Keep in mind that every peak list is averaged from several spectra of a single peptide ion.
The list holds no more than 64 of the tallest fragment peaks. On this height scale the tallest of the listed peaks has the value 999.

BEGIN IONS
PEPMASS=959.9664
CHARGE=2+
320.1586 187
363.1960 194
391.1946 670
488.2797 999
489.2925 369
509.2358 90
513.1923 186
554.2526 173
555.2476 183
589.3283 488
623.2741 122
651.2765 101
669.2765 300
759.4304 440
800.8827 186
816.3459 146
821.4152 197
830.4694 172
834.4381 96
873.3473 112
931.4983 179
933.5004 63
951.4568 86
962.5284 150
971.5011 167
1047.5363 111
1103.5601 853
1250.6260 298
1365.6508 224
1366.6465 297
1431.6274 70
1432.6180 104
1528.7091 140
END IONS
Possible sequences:
* GVYAYDFGDTAGLTPLMK (0.99)
Monoisotopic mass: 1917.9183 Da
Matched intensity: 72%
Backbone bonds with an ion: 9 of 17
Assigned peaks: [(488.28, "y4"), (1103.56, "y11"), (391.19, "b4"), (589.33, "y5"), (759.43, "y7"), (669.28, "b6"), (1250.63, "y12"), (1366.65, "y13 iso1"), (1365.65, "y13"), (363.20, "a4"), (320.16, "b3"), (513.19, "internal-YAYD"), (554.25, "b5"), (830.47, "y8"), (816.35, "b7"), (1432.62, "b14 iso1"), (651.28, "b6-18"), (1431.63, "b14")]

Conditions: Biological source: Zea mays. Fragmentation: CID.